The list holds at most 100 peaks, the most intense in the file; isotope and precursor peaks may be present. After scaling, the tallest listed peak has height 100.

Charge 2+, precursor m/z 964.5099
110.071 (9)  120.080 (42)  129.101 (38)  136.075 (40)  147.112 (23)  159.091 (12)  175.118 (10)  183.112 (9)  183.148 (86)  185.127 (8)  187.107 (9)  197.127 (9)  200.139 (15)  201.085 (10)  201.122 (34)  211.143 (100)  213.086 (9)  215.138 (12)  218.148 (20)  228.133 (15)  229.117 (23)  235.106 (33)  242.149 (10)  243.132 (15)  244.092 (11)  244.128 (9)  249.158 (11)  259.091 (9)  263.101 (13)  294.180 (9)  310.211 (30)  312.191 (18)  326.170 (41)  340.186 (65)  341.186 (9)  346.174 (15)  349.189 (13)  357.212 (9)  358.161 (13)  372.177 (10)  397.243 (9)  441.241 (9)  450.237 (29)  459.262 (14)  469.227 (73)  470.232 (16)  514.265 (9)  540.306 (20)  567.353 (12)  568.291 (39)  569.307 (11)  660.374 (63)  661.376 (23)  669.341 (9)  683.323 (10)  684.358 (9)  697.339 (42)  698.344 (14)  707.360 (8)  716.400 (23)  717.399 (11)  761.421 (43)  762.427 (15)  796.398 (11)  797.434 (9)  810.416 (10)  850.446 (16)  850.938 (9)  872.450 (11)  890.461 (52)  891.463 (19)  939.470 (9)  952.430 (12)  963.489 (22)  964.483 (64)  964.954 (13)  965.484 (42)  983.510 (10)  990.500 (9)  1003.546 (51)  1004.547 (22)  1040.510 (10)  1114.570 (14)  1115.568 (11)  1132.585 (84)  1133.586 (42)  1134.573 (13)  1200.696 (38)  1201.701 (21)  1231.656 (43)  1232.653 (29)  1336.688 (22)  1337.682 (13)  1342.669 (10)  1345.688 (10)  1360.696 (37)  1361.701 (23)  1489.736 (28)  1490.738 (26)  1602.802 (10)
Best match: DLPLEEVEIETPITMAK (0.90)
Mods: none
Molecular formula: C85H142N18O30S
Precursor mass error: +10.0 ppm
Share of listed intensity explained: 54%
Identified fragments: y1-H2O = 129.101; y1 = 147.112; y2-H2O = 200.139; a2 = 201.122; y2 = 218.148; b2 = 229.117; internal TPI-H2O = 294.180; internal TPI = 312.191; b3 = 326.170; internal PLE = 340.186; y3 = 349.189; internal EEV = 358.161; internal LEE = 372.177; y4 = 450.237; internal PLEE = 469.227; internal PLEE M+1 = 470.232; internal PITMA = 514.265; b5 = 568.291; y6 = 660.374; y6 M+1 = 661.376; a6 = 669.341; b6 = 697.339; b6 M+1 = 698.344; y7 = 761.421; y7 M+1 = 762.427; b7 = 796.398; y15++ = 850.446; y8-H2O = 872.450; y8 = 890.461; y8 M+1 = 891.463; y9 = 1003.546; y9 M+1 = 1004.547; y10-H2O = 1114.570; y10-H2O M+1 = 1115.568; y10 = 1132.585; y10 M+1 = 1133.586; y11 = 1231.656; y11 M+1 = 1232.653; y12 = 1360.696; y12 M+1 = 1361.701; y13 = 1489.736; y13 M+1 = 1490.738

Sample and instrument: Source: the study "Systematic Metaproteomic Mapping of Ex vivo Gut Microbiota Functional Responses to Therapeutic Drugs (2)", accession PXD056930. The sample: organism: human gut metagenome; material: feces (ex vivo cultured gut microbiota). Cleaved with trypsin. Fragment spectra were generated by HCD and measured on Orbitrap Exploris 480.